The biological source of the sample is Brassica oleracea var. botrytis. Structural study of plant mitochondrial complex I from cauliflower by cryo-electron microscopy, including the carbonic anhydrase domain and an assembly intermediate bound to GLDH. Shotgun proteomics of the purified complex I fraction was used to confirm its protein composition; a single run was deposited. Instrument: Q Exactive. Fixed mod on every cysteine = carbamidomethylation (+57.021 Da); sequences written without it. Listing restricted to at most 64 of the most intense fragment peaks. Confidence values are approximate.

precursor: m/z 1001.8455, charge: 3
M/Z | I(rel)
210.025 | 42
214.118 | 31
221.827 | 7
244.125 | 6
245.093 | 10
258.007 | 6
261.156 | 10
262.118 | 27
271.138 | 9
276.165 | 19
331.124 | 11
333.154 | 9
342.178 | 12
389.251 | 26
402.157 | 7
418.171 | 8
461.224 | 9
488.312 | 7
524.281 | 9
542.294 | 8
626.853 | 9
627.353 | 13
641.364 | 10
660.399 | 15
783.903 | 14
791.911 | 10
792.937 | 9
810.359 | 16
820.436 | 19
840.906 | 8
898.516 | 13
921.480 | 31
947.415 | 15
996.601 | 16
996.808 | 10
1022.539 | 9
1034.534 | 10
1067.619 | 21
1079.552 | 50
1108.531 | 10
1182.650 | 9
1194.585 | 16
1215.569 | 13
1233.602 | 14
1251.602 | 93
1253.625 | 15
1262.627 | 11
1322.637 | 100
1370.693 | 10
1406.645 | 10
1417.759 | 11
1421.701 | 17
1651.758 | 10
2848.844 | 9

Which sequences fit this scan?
{"NVGASLVKQVANATNDVAGDGTTCATVLTR": "99%"}

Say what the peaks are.
y(2) (276.165); y(3) (389.251); y(4) (488.312); y(6) (660.399); y(7) (820.436); y(8) (921.480); y(9) (1022.539); y(10) (1079.552); y(11) (1194.585); y(12) (1251.602); y(13) (1322.637); y(14) (1421.701); b(2) (214.118); b(3) (271.138); b(4) (342.178); b(6) (542.294); b(7) (641.364); b(11) (1067.619); b(13)²⁺ (626.853); b(16)²⁺ (791.911); y(12)-H2O (1233.602); b(6)-H2O (524.281); int TND (331.124); int ATND (402.157); b(13)²⁺ 13C (627.353)

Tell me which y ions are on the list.
y2, y3, y4, y6, y7, y8, y9, y10, y11, y12, y13 and y14.